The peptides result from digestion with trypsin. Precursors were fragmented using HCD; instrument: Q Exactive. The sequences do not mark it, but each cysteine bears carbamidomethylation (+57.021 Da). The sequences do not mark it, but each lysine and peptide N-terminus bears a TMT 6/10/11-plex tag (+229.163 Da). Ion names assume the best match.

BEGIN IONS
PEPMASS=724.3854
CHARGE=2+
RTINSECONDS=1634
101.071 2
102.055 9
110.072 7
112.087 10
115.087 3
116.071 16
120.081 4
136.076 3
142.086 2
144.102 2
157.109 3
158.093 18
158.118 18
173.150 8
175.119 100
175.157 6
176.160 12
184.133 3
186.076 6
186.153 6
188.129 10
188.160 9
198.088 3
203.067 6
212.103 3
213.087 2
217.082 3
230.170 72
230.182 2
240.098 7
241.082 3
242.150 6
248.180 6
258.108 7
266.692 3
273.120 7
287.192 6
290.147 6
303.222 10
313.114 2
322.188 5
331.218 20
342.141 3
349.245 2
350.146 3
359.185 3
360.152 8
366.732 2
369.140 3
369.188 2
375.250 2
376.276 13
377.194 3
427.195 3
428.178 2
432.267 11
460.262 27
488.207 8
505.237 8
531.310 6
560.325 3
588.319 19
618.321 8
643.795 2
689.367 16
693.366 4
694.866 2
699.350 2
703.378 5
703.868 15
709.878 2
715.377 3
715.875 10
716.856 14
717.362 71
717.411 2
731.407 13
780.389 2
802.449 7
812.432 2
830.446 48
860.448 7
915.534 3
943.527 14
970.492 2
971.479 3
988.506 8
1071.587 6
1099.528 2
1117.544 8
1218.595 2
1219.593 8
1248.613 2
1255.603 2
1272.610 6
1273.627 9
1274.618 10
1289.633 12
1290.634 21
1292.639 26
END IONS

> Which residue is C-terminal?
R = arginine.

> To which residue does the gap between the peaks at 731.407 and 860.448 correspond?
With a residue mass of 129.043, glutamate (E) matches the gap of 129.041.

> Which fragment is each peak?
101.071: imm. Q
102.055: imm. E
112.087: imm. R-NH3
157.109: y1-H2O
158.093: y1-NH3
175.119: y1
203.067: int. SD
230.170: whole tag
240.098: int. EQ-H2O
242.150: int. IQ
258.108: int. EQ
273.120: y2-NH3
290.147: y2
303.222: a1
331.218: b1
360.152: y3-NH3
432.267: a2
460.262: b2
488.207: y4-NH3
505.237: y4
560.325: a3
588.319: b3
618.321: y5
689.367: a4
699.350: b4-H2O
715.377: parent-H2O(2+)
715.875: parent-NH3(2+)
717.362: b4
731.407: y6
802.449: a5
812.432: b5-H2O
830.446: b5
860.448: y7
915.534: a6
943.527: b6
970.492: y8-H2O
971.479: y8-NH3
988.506: y8
1071.587: b7
1117.544: y9

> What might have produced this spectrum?
TEQEIIQSDR 0.99

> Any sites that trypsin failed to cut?
There are none.